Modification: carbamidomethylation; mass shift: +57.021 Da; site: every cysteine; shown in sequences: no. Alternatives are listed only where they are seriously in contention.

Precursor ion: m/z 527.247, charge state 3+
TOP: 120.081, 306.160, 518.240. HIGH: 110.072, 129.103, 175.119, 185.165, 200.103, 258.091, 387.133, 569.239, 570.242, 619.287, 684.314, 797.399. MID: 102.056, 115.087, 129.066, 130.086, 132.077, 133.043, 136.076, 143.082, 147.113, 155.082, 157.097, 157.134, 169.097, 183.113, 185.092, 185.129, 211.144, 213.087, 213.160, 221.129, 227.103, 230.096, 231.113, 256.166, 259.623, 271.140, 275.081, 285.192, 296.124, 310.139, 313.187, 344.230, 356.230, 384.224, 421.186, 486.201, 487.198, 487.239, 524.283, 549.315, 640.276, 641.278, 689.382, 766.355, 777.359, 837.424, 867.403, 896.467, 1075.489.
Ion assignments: {"102.056": "E immonium", "120.081": "F immonium", "133.043": "C(cam) immonium", "175.119": "y1", "185.165": "a2", "213.160": "b2", "259.623": "y4(2+)", "306.160": "y2", "387.133": "internal CPE", "421.186": "y3", "487.239": "b4", "518.240": "y4", "619.287": "y5", "766.355": "y6", "867.403": "y7", "1075.489": "y9-H2O"}
Sequence: LVNCPETFTPDMR, 99%
Modified residues: only the fixed ones; Elemental formula: C67H106N18O22S2; Share of listed intensity explained: 39%; Bond coverage: 9 of 12; Protein's organism: Homo sapiens; Precursor neutral mass: 1578.719 Da; Order not shown by the fragments: L1-V2, N3-C4, P5-E6
Probable co-eluting peptide: GVVLCTFTR/2 at m/z 526.78, with b2 157.097, b3 256.166, y4 524.283, y5 684.314, y6 797.399, y7 896.467

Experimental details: The origin of the sample is Homo sapiens. The peptides result from digestion with trypsin. MS/MS fragmentation: HCD.